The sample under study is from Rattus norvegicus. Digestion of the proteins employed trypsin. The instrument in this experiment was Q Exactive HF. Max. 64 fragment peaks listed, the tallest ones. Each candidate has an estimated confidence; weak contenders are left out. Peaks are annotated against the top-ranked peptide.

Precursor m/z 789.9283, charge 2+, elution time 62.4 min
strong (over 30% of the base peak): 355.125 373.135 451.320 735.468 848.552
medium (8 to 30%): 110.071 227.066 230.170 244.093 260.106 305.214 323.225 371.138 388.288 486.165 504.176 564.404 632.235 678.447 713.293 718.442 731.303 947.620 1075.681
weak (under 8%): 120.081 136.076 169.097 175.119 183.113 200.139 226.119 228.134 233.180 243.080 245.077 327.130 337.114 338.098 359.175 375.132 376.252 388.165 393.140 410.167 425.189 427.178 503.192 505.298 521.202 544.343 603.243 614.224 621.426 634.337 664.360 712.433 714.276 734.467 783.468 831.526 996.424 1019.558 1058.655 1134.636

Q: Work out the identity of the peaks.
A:
mz,ion
200.139,QV-CO internal
227.066,b2-H2O+
228.134,QV internal
244.093,DQ internal
245.077,b2+
260.106,QM internal
305.214,whole tag
355.125,b3-H2O+
359.175,MQV internal
373.135,b3+
375.132,DQM internal
388.165,QMQ internal
451.320,y1+
486.165,b4-H2O+
503.192,DQMQ internal
504.176,b4+
564.404,y2+
614.224,b5-H2O+
632.235,b5+
678.447,y3+
713.293,b6-H2O+
714.276,b6-NH3+
718.442,y4-NH3+
731.303,b6+
735.468,y4+
831.526,y5-NH3+
848.552,y5+
947.620,y6+
1058.655,y7-NH3+
1075.681,y7+

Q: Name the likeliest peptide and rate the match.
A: EDQMQVIGNLK[TMTpro]
ID confidence: almost certain

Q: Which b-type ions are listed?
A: b2, b3, b4, b5 and b6.

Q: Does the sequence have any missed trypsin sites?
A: No missed sites.